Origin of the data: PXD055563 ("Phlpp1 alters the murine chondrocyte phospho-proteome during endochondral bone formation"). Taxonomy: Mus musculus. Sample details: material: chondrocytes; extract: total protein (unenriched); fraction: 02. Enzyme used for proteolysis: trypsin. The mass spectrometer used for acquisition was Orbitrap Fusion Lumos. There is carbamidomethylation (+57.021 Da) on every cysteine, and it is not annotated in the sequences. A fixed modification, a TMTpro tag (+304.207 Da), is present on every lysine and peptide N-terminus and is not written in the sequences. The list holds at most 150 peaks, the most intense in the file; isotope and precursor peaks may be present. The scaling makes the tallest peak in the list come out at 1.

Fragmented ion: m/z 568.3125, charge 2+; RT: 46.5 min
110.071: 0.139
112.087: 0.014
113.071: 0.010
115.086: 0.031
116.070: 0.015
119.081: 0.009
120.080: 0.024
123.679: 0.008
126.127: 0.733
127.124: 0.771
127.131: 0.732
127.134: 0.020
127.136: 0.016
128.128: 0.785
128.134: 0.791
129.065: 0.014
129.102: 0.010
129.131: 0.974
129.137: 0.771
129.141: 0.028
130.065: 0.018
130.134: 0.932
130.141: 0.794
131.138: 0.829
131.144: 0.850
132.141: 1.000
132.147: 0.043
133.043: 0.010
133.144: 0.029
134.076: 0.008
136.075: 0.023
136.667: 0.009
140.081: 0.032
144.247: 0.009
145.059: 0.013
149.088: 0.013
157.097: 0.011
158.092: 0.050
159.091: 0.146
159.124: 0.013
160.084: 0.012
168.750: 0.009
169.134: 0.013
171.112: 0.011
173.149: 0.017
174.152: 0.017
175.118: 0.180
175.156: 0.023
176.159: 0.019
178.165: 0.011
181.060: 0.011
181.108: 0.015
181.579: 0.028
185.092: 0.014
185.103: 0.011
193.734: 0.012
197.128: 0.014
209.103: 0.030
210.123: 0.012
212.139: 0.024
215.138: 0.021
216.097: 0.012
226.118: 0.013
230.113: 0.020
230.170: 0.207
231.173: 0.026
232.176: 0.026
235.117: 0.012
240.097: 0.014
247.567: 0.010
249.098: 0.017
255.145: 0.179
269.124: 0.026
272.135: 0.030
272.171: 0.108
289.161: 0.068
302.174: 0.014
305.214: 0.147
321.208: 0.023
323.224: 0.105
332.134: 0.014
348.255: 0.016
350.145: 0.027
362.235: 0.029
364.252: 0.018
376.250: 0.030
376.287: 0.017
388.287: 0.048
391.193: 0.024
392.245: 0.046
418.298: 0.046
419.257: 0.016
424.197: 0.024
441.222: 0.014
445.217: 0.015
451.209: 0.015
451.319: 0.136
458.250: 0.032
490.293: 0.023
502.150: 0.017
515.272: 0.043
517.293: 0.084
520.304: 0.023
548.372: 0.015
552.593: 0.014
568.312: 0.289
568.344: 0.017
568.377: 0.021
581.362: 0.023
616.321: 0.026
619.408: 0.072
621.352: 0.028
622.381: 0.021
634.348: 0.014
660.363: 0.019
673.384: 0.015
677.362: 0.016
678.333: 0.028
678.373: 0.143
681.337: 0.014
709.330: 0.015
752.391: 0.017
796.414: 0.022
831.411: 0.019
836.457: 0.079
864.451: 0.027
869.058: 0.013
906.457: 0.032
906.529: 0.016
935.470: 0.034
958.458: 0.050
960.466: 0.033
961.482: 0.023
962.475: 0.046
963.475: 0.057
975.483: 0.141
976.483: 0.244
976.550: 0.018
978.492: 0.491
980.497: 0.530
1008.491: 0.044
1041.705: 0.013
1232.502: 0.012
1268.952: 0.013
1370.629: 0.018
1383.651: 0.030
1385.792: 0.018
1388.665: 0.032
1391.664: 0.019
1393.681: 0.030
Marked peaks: y1 +R 175.118, y2 +P 272.171, y3 +W 458.250, y4 +G 515.272, y5 +T 616.321, b1 +S 392.245, b2 +Q 520.304, b3 +T 621.352, b4 +G 678.373, b5 +W 864.451, y1-NH3 158.092, y2-NH3 255.145, y3-NH3 441.222, b4-H2O 660.363, a1 364.252, a5 836.457, parent(2+) 568.312, immonium R-NH3 112.087, immonium W 159.091, cleaved tag 305.214, reporter ion 126.127, reporter ion 127.124, reporter ion 127.131, reporter ion 127.134, reporter ion 127.136, reporter ion 128.128, reporter ion 128.134, reporter ion 129.131, reporter ion 129.137, reporter ion 129.141, reporter ion 130.134, reporter ion 130.141, reporter ion 131.138, reporter ion 131.144, reporter ion 132.141, reporter ion 132.147, reporter ion 133.144
Rank 1: SQTGWPR
How sure: 99%
Mass error: -0.2 ppm; Cleavages seen: 6 of 6; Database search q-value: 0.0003; Protein: Cleavage and polyadenylation specificity factor subunit 5 (Nudt21, Q9CQF3); Residues: 9-15; Protein's organism: Mus musculus; Observed mass: 1134.610 Da; Order not shown by the fragments: none